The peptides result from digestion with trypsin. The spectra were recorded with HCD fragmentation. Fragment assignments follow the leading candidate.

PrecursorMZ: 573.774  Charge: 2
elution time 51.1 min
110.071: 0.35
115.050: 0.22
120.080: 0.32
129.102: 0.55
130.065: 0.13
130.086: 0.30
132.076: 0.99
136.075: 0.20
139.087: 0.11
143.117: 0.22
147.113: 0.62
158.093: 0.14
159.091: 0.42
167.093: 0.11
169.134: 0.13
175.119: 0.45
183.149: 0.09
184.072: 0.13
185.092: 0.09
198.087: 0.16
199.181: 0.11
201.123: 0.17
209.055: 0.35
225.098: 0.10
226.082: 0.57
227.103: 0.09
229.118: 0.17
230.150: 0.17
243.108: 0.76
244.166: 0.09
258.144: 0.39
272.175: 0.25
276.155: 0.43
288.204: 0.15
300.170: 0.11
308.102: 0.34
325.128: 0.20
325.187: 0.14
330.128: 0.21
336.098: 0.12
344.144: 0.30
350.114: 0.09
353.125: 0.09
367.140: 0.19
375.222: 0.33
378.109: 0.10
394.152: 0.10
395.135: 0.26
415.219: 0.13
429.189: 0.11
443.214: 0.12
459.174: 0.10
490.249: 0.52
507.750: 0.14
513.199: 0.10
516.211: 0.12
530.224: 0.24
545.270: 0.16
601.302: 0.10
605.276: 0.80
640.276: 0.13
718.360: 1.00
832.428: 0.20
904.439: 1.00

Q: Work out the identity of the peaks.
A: y_1 (147.113); y_2 (276.155); y_3 (375.222); y_4 (490.249); y_5 (605.276); y_6 (718.360); y_7 (904.439); b_2 (243.108); b_3 (429.189); y_1-18 (129.102); y_1-17 (130.086); y_2-18 (258.144); y_8-18^2 (507.750); b_2-18 (225.098); b_2-17 (226.082); b_5-17 (640.276); internal ID-28 (201.123); internal ID (229.118); internal WI-28 (272.175); internal WI (300.170); internal DN[Deamidated]V (330.128); internal IDN[Deamidated] (344.144); internal IDN[Deamidated]V (443.214); internal DN[Deamidated]VE (459.174); internal WIDN[Deamidated] (530.224); immonium W (159.091)

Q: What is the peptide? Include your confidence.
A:
- NQWIDN[Deamidated]VEK - 99%